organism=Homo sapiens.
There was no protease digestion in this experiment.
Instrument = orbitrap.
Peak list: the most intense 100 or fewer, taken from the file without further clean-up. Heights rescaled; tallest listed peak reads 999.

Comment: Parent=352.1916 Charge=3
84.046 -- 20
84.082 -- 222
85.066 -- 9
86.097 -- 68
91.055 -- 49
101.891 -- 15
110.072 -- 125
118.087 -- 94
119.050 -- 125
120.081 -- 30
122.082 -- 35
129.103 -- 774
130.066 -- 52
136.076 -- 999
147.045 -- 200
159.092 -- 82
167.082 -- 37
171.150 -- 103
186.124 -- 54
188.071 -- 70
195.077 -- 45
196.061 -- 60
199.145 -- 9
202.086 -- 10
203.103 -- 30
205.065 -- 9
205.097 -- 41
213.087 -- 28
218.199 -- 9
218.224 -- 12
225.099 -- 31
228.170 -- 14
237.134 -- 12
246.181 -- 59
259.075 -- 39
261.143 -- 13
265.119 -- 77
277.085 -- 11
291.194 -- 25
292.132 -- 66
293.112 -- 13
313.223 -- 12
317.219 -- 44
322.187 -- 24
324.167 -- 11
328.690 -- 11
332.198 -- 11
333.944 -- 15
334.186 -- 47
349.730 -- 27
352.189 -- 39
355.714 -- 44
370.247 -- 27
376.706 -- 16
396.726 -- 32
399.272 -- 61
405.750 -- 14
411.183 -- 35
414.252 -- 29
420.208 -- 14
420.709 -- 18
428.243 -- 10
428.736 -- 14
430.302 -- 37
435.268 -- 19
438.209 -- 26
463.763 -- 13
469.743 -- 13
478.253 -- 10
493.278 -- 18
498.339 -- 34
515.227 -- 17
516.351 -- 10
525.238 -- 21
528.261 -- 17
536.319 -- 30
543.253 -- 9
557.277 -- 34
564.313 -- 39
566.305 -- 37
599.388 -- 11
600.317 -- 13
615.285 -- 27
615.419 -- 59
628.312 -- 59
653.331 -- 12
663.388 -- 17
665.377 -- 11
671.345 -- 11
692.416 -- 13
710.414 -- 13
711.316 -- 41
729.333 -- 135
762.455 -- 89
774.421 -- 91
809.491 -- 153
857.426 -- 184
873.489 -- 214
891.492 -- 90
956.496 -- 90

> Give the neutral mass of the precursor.
1053.553 Da. Working: subtract the proton mass 1.00728 from the m/z, then multiply by 3.

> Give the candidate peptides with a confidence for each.
YEM[+15.9949]GKIAKV
Confidence in the match: 0.99

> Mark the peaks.
118.09 is y1; 246.18 is y2; 317.22 is y3; 430.30 is y4; 615.42 is y6; 762.46 is y7; 891.49 is y8; 293.11 is b2; 228.17 is y2-H2O; 873.49 is y8-H2O; 265.12 is a2; 352.19 is precursor^3; 313.22 is int KIA; 370.25 is int GKIA; 84.05 is immonium E-H2O; 84.08 is immonium K-NH3; 86.10 is immonium L/I; 136.08 is immonium Y

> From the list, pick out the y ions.
y1, y2, y3, y4, y6, y7 and y8.